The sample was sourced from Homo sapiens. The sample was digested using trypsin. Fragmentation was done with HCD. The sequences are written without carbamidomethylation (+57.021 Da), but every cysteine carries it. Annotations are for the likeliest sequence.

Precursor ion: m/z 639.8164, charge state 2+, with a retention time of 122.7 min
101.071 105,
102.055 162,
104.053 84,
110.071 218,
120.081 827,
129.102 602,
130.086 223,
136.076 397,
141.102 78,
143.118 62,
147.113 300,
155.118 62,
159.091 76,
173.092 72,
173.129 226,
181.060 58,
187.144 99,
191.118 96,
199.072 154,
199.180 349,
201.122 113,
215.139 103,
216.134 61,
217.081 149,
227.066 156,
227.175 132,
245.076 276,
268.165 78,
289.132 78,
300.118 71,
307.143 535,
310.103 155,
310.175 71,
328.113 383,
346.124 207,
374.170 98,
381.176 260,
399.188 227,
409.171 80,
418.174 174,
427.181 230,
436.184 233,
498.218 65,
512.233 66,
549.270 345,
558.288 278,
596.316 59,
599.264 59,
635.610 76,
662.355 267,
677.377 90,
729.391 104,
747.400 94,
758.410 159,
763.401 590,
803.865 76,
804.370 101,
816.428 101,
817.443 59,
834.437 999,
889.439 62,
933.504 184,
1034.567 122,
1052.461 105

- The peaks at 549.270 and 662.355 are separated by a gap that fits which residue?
  Observed 113.085, residue mass 113.084, matched to leucine or isoleucine (L/I).

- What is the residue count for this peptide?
  It has 11 residues.

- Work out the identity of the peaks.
  834.44 is y7, 129.10 is y1-18, 763.40 is y6, 307.14 is y2, 328.11 is b3-18, 199.18 is internal-LL-28, 549.27 is y4, 147.11 is y1, 245.08 is b2, 662.36 is y5, 436.18 is y3, 427.18 is b4-18, 173.13 is internal-TV-28, 130.09 is y1-17, 346.12 is b3, 933.50 is y8, 418.17 is y3-18, 102.06 is a1, 227.07 is b2-18, 217.08 is a2, 227.18 is internal-LL, 201.12 is internal-TV, 215.14 is internal-TL, 816.43 is y7-18, 187.14 is internal-TL-28, 289.13 is y2-18, 173.09 is internal-AT, 498.22 is b5-18, 599.26 is b6-18

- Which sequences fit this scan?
  1. EDTVATLLECK, 0.99